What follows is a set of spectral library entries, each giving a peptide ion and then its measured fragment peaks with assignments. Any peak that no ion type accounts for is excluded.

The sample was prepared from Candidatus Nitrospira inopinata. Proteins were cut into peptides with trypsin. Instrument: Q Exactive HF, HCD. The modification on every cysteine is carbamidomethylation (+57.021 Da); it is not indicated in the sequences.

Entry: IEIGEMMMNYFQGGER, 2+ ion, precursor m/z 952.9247
136.0762 : 9% imm Y / 158.0930 : 4% y1-17 / 171.1133 : 12% int. IG / 175.1195 : 32% y1
187.0719 : 19% int. GE / 215.1397 : 55% a2 / 243.1347 : 100% b2 / 261.0911 : 7% int. EM
263.0891 : 5% int. MM / 300.1561 : 32% int. EIG / 318.1127 : 19% int. GEM / 361.1833 : 5% y3
413.2398 : 6% b4 / 418.2057 : 36% y4 / 429.1991 : 14% int. EIGE / 431.1971 : 9% int. IGEM
449.1537 : 4% int. GEMM / 529.2375 : 6% y5-17 / 542.2827 : 5% b5 / 546.2645 : 25% y5
693.3333 : 40% y6 / 856.3964 : 32% y7 / 970.4401 : 56% y8 / 1101.4806 : 72% y9
1232.5221 : 60% y10 / 1363.5627 : 49% y11 / 1492.6049 : 12% y12 / 1532.6063 : 5% y13-17
1549.6284 : 53% y13 / 1662.7125 : 16% y14
How sure: 99%

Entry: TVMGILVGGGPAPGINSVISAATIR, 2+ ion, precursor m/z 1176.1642
173.1290 : 6% a2 / 175.1195 : 15% y1 / 201.1239 : 9% b2 / 284.1973 : 6% int. GIL
288.2039 : 4% y2 / 302.1539 : 11% int. MGI / 371.1755 : 11% b4-18 / 382.2095 : 3% int. PGIN
389.1863 : 19% b4 / 389.2509 : 7% y3 / 401.2232 : 6% int. VMGI / 415.2381 : 7% int. MGIL
460.2885 : 6% y4 / 474.2764 : 11% a5 / 484.2603 : 30% b5-18 / 502.2707 : 16% b5
531.3277 : 5% y5 / 587.3598 : 5% a6 / 597.3441 : 25% b6-18 / 615.3546 : 10% b6
618.3586 : 19% y6 / 649.8766 : 9% y13^2+ / 696.4116 : 6% b7-18 / 731.4416 : 12% y7
830.5075 : 3% y8 / 867.4778 : 3% b10-18 / 917.5482 : 5% y9 / 1031.5865 : 13% y10
1201.7008 : 4% y12 / 1298.7472 : 62% y13 / 1466.8361 : 45% y15 / 1523.8579 : 24% y16
1580.8800 : 32% y17 / 1619.8933 : 3% y18-18 / 1620.8862 : 5% b18 / 1637.9009 : 100% y18
1736.9716 : 31% y19 / 1850.0557 : 19% y20
How sure: 99%